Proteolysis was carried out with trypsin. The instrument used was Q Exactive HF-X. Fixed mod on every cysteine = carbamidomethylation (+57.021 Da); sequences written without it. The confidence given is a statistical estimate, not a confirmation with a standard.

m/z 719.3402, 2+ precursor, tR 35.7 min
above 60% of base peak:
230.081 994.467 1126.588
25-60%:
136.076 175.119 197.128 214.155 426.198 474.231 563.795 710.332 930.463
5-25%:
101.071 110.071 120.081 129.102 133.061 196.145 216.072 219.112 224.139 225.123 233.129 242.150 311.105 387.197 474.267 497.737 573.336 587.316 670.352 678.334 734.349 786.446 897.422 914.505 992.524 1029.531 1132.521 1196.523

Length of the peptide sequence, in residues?
12 residues long.

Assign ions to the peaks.
m/z 175.119: y1
m/z 387.197: y3
m/z 474.231: y4
m/z 587.316: y5
m/z 734.349: y6
m/z 897.422: y7
m/z 994.467: y8
m/z 497.737: y8++
m/z 1196.523: y10
m/z 242.150: b2
m/z 670.352: y6-CH4SO
m/z 930.463: y8-CH4SO
m/z 1132.521: y10-CH4SO
m/z 224.139: b2-H2O
m/z 225.123: b2-NH3
m/z 426.198: b4-H2O
m/z 101.071: a1
m/z 214.155: a2
m/z 710.332: prec-H2O++
m/z 311.105: int YM[+15.9949]
m/z 136.076: immonium Y

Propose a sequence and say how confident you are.
- QLSDPYM[+15.9949]LSPDR (prob. 0.99)

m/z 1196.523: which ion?
Identity of m/z 1196.523: y10 - the last 10 residues (SDPYMLSPDR), charge 1+.

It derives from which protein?
Putative trans-acting enoyl reductase Rv2449c (Rv2449c, O53176, Mycobacterium tuberculosis), residues 204 to 215.

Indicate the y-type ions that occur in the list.
y1, y3, y4, y5, y6, y7, y8 and y10.

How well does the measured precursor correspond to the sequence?
m/z (calc) = 719.3376; error = +3.7 ppm.